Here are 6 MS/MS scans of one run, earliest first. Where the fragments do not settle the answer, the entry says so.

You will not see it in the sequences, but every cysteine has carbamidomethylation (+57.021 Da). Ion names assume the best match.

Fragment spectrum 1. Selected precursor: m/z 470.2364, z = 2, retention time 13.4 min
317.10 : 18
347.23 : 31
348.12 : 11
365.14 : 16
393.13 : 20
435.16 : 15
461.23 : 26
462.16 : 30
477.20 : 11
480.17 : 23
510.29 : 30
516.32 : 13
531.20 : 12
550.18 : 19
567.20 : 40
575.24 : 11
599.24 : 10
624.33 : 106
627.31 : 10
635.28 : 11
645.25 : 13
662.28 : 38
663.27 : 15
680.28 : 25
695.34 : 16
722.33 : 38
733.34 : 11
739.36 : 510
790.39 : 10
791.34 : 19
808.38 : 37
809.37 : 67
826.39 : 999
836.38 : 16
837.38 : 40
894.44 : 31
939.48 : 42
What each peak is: no assignments
Putative peptide: not identified

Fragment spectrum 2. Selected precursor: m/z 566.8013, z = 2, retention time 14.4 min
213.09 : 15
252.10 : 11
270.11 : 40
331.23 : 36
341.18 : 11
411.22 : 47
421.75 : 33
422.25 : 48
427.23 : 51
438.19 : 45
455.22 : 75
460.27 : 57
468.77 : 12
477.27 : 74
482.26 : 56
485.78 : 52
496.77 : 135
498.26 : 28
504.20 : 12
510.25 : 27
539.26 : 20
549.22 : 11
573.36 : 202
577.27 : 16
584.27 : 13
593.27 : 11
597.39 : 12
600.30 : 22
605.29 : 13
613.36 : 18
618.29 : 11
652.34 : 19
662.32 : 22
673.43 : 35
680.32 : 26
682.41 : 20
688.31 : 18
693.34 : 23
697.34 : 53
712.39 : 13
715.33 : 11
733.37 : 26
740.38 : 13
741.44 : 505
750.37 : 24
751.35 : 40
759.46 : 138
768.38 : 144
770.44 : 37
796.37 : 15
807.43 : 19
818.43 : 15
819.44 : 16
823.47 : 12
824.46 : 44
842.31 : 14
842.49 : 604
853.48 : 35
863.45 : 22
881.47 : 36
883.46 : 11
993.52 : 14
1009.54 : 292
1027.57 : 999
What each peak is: no assignments
Putative peptide: unidentified

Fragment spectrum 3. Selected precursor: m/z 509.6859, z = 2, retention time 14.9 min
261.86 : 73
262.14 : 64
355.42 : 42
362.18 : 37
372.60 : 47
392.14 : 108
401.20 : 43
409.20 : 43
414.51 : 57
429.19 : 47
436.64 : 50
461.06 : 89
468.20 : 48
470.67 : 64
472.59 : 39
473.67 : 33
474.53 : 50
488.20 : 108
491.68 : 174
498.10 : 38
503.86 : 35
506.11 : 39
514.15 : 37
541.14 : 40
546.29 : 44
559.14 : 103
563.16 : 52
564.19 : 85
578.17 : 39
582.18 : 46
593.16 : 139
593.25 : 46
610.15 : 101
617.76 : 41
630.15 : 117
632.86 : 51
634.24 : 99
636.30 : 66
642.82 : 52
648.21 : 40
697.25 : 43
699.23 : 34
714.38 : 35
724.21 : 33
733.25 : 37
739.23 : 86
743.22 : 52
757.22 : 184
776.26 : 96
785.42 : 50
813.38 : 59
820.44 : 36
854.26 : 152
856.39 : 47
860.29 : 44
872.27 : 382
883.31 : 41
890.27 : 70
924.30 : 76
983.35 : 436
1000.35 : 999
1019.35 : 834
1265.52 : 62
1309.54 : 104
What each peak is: no assignments
Putative peptide: unknown

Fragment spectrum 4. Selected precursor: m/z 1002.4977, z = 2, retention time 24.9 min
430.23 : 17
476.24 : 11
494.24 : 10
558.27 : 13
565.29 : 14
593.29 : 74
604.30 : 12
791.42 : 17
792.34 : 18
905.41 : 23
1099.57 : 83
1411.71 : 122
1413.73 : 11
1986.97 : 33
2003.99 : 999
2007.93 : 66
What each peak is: no assignments
Putative peptide: no peptide assigned

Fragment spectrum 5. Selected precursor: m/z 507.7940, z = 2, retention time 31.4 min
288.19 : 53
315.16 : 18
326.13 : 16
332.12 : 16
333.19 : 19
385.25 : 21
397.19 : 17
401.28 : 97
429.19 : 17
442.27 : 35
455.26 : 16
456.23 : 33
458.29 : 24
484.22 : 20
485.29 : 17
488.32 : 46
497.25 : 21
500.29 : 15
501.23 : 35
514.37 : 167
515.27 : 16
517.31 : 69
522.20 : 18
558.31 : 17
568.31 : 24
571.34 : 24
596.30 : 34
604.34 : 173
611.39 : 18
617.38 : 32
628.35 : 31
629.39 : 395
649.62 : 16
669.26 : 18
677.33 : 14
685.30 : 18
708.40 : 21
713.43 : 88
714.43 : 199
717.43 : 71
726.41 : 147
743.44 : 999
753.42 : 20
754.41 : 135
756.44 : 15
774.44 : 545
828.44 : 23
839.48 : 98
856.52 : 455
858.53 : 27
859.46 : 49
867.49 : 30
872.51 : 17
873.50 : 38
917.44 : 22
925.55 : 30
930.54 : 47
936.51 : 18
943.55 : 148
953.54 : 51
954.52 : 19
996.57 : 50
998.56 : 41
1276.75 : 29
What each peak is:
y3+ +ILR	401.28
y4+ +L	514.37
y5+ +D	629.39
y6+ +N	743.44
y7+ +L	856.52
y8+ +S	943.55
b5+	501.23
y5-H2O+	611.39
y6-NH3+	726.41
y8-H2O+	925.55
b6-H2O+	596.30
int SLN	315.16
Putative peptide: ASLNDLILR
Probability: 0.98

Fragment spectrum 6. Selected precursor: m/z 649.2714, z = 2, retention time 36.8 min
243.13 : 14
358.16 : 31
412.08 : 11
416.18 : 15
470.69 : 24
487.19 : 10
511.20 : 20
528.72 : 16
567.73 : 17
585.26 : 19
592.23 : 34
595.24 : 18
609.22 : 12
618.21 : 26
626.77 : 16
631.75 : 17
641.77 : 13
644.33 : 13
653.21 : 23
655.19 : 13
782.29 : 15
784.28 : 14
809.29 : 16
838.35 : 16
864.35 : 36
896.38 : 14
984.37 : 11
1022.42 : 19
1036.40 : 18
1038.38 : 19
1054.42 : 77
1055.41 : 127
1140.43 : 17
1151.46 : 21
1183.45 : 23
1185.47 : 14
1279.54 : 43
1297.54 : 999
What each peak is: no assignments
Putative peptide: none found

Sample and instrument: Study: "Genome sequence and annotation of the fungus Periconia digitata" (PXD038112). Source organism: Periconia digitata. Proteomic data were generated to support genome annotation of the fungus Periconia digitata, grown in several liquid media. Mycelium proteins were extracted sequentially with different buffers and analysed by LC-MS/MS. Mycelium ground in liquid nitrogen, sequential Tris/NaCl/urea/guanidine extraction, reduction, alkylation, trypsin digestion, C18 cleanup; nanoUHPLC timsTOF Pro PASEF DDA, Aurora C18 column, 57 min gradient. Sample conditions: strain: Y3 (CNCM I-4278); material: mycelium. The protease used was trypsin. Spectra were acquired on timsTOF Pro.